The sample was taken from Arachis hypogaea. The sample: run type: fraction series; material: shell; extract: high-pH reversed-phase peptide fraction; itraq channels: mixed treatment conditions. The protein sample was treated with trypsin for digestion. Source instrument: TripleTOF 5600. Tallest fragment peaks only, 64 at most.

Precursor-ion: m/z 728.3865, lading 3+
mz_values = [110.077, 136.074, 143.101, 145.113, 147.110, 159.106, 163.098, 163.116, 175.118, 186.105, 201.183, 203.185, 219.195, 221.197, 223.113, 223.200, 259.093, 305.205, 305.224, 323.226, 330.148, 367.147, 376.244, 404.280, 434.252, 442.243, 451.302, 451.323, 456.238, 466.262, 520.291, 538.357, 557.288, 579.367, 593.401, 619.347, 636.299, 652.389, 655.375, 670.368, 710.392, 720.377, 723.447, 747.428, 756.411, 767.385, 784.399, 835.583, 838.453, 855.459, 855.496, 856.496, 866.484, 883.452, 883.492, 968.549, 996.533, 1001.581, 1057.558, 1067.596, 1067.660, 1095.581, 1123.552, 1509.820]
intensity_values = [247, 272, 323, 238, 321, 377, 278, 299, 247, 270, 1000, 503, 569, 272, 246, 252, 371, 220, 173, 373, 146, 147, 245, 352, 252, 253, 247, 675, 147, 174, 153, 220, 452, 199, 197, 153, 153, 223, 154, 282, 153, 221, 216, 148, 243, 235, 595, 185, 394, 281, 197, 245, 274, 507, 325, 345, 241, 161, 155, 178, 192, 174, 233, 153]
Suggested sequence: RNGQTLNVLVSYDANSK(itraq8) 99%
Modified residues: an iTRAQ 8-plex tag on K17 | Elemental formula: C86[13C]7H155N28[15N]O31 | Monoisotopic mass: 2182.1649 Da | Precursor mass error: -12.5 ppm | Explained intensity: 27% | Neutral mass: 2182.138 Da
Ions assigned: 136.074: immonium Y; 442.243: b8++; 451.323: y1; 456.238: b4; 538.357: y2; 557.288: b5; 619.347: y14+++; 652.389: y3; 670.368: b6; 723.447: y4; 767.385: b7-NH3; 784.399: b7; 838.453: y5; 855.459: y13-H2O++; 883.492: b8